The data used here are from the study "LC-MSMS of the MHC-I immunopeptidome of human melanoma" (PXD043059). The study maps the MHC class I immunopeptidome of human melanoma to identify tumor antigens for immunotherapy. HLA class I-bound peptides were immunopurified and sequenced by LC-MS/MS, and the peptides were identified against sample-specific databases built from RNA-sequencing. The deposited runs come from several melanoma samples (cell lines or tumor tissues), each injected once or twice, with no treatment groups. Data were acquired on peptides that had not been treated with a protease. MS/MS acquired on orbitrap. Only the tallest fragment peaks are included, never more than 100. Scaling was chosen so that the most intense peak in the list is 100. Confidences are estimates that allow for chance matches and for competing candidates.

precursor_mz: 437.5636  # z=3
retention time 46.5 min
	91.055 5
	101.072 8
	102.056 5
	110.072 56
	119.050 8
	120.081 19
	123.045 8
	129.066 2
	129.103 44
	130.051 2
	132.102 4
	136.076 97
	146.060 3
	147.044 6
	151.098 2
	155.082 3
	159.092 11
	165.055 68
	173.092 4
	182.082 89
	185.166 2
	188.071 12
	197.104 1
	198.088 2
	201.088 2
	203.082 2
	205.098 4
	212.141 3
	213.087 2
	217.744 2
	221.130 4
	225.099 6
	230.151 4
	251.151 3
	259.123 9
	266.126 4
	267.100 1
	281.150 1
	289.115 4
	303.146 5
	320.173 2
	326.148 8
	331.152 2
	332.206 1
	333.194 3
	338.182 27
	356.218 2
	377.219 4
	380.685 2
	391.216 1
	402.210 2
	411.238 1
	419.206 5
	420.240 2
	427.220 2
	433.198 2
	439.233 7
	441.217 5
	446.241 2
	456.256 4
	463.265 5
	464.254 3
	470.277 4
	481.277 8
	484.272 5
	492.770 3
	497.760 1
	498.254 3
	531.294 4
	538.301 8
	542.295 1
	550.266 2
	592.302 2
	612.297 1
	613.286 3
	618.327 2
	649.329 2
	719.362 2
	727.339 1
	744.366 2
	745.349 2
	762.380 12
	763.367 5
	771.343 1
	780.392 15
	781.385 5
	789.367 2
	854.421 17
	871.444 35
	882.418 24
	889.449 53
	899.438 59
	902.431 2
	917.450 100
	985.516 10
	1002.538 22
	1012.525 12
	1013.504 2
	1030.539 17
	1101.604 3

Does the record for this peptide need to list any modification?
No, none to report.

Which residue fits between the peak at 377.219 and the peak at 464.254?
The gap comes to 87.035. The residue that fits is serine (S), residue mass 87.032.

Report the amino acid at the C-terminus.
Tyrosine, written Y.

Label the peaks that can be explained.
y(1)+ = 182.08; y(2)+ = 281.15; y(4)+ = 531.29; y(5)+ = 618.33; b(2)+ = 230.15; b(3)+ = 377.22; b(4)+ = 464.25; b(7)+ = 780.39; b(8)+ = 917.45; b(9)+ = 1030.54; b(2)-H2O+ = 212.14; b(4)-H2O+ = 446.24; b(7)-H2O+ = 762.38; b(7)-NH3+ = 763.37; b(8)-H2O+ = 899.44; b(9)-H2O+ = 1012.53; b(9)-NH3+ = 1013.50; a(9)+ = 1002.54; int. SH-CO = 197.10; int. SH = 225.10; int. HL = 251.15; int. SHL-H2O = 320.17; int. TSH = 326.15; int. SHL = 338.18; int. TSHL = 439.23; imm. Q = 101.07; imm. H = 110.07; imm. F = 120.08; imm. Y = 136.08

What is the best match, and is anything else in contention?
  KTFSQTSHLVY (prob. 0.99)

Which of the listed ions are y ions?
y1, y2, y4 and y5.

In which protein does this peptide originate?
Zinc finger protein 320 (ZNF320, A2RRD8), residues 252 to 262.

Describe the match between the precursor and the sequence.
The theoretical value, m/z 437.5628, yields a relative error of +1.8 ppm.